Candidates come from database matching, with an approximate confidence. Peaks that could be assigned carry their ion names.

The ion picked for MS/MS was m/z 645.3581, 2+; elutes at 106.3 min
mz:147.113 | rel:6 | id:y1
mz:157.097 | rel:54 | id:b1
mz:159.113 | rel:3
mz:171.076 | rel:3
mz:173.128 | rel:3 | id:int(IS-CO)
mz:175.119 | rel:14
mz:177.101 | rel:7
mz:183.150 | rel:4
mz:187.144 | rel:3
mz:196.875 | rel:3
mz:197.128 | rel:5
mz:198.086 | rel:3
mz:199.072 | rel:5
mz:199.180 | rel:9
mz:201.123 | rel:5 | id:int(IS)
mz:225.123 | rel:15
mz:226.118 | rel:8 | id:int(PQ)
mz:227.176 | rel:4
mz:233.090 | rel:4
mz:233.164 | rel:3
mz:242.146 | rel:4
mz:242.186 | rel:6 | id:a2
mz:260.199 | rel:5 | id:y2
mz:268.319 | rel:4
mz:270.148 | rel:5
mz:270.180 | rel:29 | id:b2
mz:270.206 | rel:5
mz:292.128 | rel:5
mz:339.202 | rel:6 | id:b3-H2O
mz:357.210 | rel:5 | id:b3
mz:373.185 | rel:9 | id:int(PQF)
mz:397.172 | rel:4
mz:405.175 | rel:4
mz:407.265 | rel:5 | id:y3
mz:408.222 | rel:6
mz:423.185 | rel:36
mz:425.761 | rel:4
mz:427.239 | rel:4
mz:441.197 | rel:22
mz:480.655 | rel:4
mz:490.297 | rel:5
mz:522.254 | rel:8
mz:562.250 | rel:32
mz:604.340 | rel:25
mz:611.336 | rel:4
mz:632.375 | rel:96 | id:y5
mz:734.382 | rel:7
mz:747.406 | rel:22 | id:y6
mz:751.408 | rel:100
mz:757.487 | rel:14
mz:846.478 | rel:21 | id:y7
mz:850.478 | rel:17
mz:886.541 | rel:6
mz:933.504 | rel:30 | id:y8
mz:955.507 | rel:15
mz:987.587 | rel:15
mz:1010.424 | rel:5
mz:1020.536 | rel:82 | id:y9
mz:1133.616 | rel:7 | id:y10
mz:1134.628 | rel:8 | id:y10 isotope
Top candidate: [+43.0058]-LISSVDPQFLK (confident, 99%)
Modifications: carbamylation on the N-terminus | Molecular formula: C59H96N14O18 | Explained intensity: 48% | Cleavages seen: 9 of 10 | Neutral mass: 1288.702 Da | Order taken from the database: P7-Q8

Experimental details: The sample material stems from Homo sapiens. Sample details: strain: NB4; material: cells; medium: RPMI-1640; method: label-free nanoLC-MS/MS, Q Exactive, Top10 HCD. Protein digestion was performed with trypsin. Tandem mass spectra were obtained by HCD.